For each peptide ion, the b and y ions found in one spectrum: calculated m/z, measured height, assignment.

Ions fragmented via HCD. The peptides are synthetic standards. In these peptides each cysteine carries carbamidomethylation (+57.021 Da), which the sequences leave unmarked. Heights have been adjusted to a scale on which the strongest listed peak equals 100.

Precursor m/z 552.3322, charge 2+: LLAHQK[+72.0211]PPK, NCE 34
[147.113 23] <y(1)>
[227.175 30] <b(2)>
[244.166 67] <y(2)>
[341.218 100] <y(3)>
[382.227 6] <b(6)^2+>
[403.730 59] <y(6)^2+>
[435.271 9] <b(4)>
[439.248 54] <y(7)^2+>
[495.790 25] <y(8)^2+>
[541.334 26] <y(4)>
[563.330 10] <b(5)>
[669.393 27] <y(5)>
[763.446 46] <b(6)>
[806.452 29] <y(6)>
[877.489 38] <y(7)>

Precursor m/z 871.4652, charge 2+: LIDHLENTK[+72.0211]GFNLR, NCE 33
[175.119 29] <y(1)>
[227.175 100] <b(2)>
[288.203 7] <y(2)>
[342.202 5] <b(3)>
[402.246 9] <y(3)>
[479.261 39] <b(4)>
[549.314 6] <y(4)>
[592.345 18] <b(5)>
[606.336 25] <y(5)>
[721.388 7] <b(6)>
[806.452 18] <y(6)>
[907.500 14] <y(7)>
[936.479 41] <b(8)>
[1021.543 33] <y(8)>
[1150.585 65] <y(9)>
[1263.669 57] <y(10)>
[1515.755 6] <y(12)>

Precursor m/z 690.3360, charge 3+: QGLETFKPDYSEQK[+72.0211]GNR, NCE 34
[175.119 56] <y(1)>
[186.087 19] <b(2)>
[299.171 16] <b(3)>
[346.183 41] <y(3)>
[428.214 7] <b(4)>
[546.299 35] <y(4)>
[633.291 18] <y(10)^2+>
[633.804 19] <b(11)^2+>
[674.358 44] <y(5)>
[697.339 16] <y(11)^2+>
[803.401 26] <y(6)>
[821.397 11] <y(13)^2+>
[890.433 38] <y(7)>
[942.460 9] <y(15)^2+>
[1053.496 38] <y(8)>
[1168.523 24] <y(9)>
[1265.576 100] <y(10)>
[1266.600 68] <b(11)>
[1393.671 8] <y(11)>

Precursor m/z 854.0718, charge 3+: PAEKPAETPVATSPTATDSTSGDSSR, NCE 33
[169.097 12] <b(2)>
[175.119 10] <y(1)>
[298.140 21] <b(3)>
[349.183 25] <y(3)>
[412.711 5] <b(8)^2+>
[426.235 14] <b(4)>
[461.237 28] <b(9)^2+>
[510.772 13] <b(10)^2+>
[521.231 8] <y(5)>
[546.290 11] <b(11)^2+>
[596.814 4] <b(12)^2+>
[608.263 10] <y(6)>
[641.281 22] <y(13)^2+>
[709.311 12] <y(7)>
[723.367 10] <b(7)>
[796.343 40] <y(8)>
[824.415 17] <b(8)>
[825.423 7] <b(17)^2+>
[911.370 33] <y(9)>
[1012.418 42] <y(10)>
[1020.536 16] <b(10)>
[1083.455 32] <y(11)>
[1091.573 12] <b(11)>
[1184.503 25] <y(12)>
[1192.621 7] <b(12)>
[1279.653 11] <b(13)>
[1281.555 100] <y(13)>
[1368.587 25] <y(14)>
[1469.635 12] <y(15)>
[1540.672 9] <y(16)>

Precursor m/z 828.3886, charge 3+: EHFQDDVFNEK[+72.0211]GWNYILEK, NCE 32
[147.113 56] <y(1)>
[267.109 33] <b(2)>
[276.155 38] <y(2)>
[386.648 2] <b(6)^2+>
[389.239 69] <y(3)>
[414.177 28] <b(3)>
[436.183 5] <b(7)^2+>
[502.324 28] <y(4)>
[509.717 1] <b(8)^2+>
[542.236 8] <b(4)>
[611.827 16] <y(9)^2+>
[631.260 2] <b(10)^2+>
[657.263 8] <b(5)>
[665.387 26] <y(5)>
[733.370 9] <y(11)^2+>
[759.828 2] <b(12)^2+>
[772.290 54] <b(6)>
[779.430 35] <y(6)>
[871.358 86] <b(7)>
[965.509 22] <y(7)>
[991.421 9] <b(15)^2+>
[1018.427 35] <b(8)>
[1022.531 100] <y(8)>
[1035.494 1] <y(16)^2+>
[1132.469 17] <b(9)>
[1222.647 42] <y(9)>
[1261.512 27] <b(10)>
[1351.689 11] <y(10)>
[1461.628 1] <b(11)>
[1465.732 14] <y(11)>
[1518.650 9] <b(12)>
[1612.801 1] <y(12)>

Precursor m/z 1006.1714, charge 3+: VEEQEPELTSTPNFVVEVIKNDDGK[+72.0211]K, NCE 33
[147.113 16] <y(1)>
[229.118 100] <b(2)>
[347.229 18] <y(2)>
[358.161 37] <b(3)>
[404.250 53] <y(3)>
[486.219 28] <b(4)>
[519.277 31] <y(4)>
[615.262 41] <b(5)>
[634.304 49] <y(5)>

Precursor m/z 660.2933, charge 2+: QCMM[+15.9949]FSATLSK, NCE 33
[147.113 65] <y(1)>
[234.145 100] <y(2)>
[347.229 30] <y(3)>
[448.277 35] <y(4)>
[450.728 6] <y(8)^2+>
[516.249 3] <y(9)^2+>
[519.314 30] <y(5)>
[606.346 58] <y(6)>
[753.414 81] <y(7)>
[900.450 34] <y(8)>
[1031.490 17] <y(9)>

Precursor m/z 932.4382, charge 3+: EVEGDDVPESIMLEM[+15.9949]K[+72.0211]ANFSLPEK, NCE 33
[147.113 17] <y(1)>
[187.108 2] <y(3)^2+>
[229.118 10] <b(2)>
[276.155 9] <y(2)>
[358.161 3] <b(3)>
[373.208 100] <y(3)>
[486.292 16] <y(4)>
[573.324 11] <y(5)>
[645.236 10] <b(6)>
[720.393 10] <y(6)>
[744.305 16] <b(7)>
[834.436 12] <y(7)>
[905.473 18] <y(8)>
[1026.505 4] <y(17)^2+>
[1057.432 3] <b(10)>
[1105.589 10] <y(9)>
[1381.667 10] <y(11)>
[1494.751 6] <y(12)>
[1625.791 5] <y(13)>

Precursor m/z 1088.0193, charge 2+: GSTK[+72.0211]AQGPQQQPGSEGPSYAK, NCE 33
[145.061 1] <b(2)>
[147.113 2] <y(1)>
[218.150 5] <y(2)>
[381.213 4] <y(3)>
[446.225 3] <b(4)>
[468.245 1] <y(4)>
[517.262 5] <b(5)>
[565.298 11] <y(5)>
[622.320 27] <y(6)>
[645.320 3] <b(6)>
[702.342 3] <b(7)>
[751.362 7] <y(7)>
[838.394 5] <y(8)>
[895.416 7] <y(9)>
[927.453 3] <b(9)>
[992.468 100] <y(10)>
[1055.512 2] <b(10)>
[1120.527 6] <y(11)>
[1183.570 3] <b(11)>
[1248.585 4] <y(12)>
[1473.697 16] <y(14)>
[1530.718 21] <y(15)>
[1658.777 3] <y(16)>
[1729.814 3] <y(17)>

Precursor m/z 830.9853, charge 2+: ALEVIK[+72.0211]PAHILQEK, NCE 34
[147.113 8] <y(1)>
[185.128 49] <b(2)>
[276.155 5] <y(2)>
[314.171 67] <b(3)>
[404.214 4] <y(3)>
[413.239 38] <b(4)>
[517.298 17] <y(4)>
[526.324 6] <b(5)>
[568.327 10] <y(9)^2+>
[630.382 10] <y(5)>
[674.403 2] <y(11)^2+>
[738.925 4] <y(12)^2+>
[767.441 14] <y(6)>
[838.478 6] <y(7)>
[935.531 100] <y(8)>
[1031.588 3] <b(9)>
[1135.647 37] <y(9)>
[1248.731 21] <y(10)>
[1347.799 6] <y(11)>
[1476.842 4] <y(12)>

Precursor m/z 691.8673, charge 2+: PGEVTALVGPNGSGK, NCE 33
[147.113 79] <y(1)>
[155.081 24] <b(2)>
[204.134 5] <y(2)>
[284.124 86] <b(3)>
[291.166 3] <y(3)>
[348.188 10] <y(4)>
[383.193 38] <b(4)>
[484.240 5] <b(5)>
[555.277 14] <b(6)>
[559.283 35] <y(6)>
[616.305 100] <y(7)>
[668.361 18] <b(7)>
[715.373 44] <y(8)>
[767.430 8] <b(8)>
[824.451 4] <b(9)>
[828.457 28] <y(9)>
[899.495 34] <y(10)>
[1000.542 58] <y(11)>
[1099.611 19] <y(12)>
[1228.653 4] <y(13)>
[1236.622 8] <b(14)>
[1285.675 14] <y(14)>

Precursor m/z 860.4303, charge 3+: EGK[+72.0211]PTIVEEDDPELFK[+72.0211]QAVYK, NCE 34
[147.113 100] <y(1)>
[187.071 14] <b(2)>
[310.176 81] <y(2)>
[387.187 94] <b(3)>
[409.245 19] <y(3)>
[480.282 34] <y(4)>
[608.340 36] <y(5)>
[647.856 15] <y(10)^2+>
[698.372 20] <b(6)>
[797.440 43] <b(7)>
[808.456 92] <y(6)>
[926.483 34] <b(8)>
[955.525 84] <y(7)>
[1068.609 29] <y(8)>
[1197.651 18] <y(9)>
[1294.704 56] <y(10)>

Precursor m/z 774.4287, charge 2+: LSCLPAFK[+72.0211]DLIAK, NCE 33
[147.113 5] <y(1)>
[201.123 10] <b(2)>
[218.150 6] <y(2)>
[331.234 3] <y(3)>
[444.318 8] <y(4)>
[537.813 16] <y(9)^2+>
[559.345 6] <y(5)>
[594.355 2] <y(10)^2+>
[642.328 6] <b(6)>
[717.887 2] <y(12)^2+>
[759.461 7] <y(6)>
[906.529 10] <y(7)>
[977.567 9] <y(8)>
[1074.619 100] <y(9)>
[1187.703 9] <y(10)>

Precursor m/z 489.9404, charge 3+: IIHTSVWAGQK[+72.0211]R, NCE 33
[175.119 28] <y(1)>
[227.175 2] <b(2)>
[252.150 2] <y(3)^2+>
[280.661 5] <y(4)^2+>
[316.180 4] <y(5)^2+>
[364.234 16] <b(3)>
[375.235 15] <y(2)>
[419.235 2] <b(7)^2+>
[465.282 7] <b(4)>
[503.294 12] <y(3)>
[552.314 9] <b(5)>
[560.315 100] <y(4)>
[631.352 81] <y(5)>
[651.382 13] <b(6)>
[817.432 11] <y(6)>
[837.462 3] <b(7)>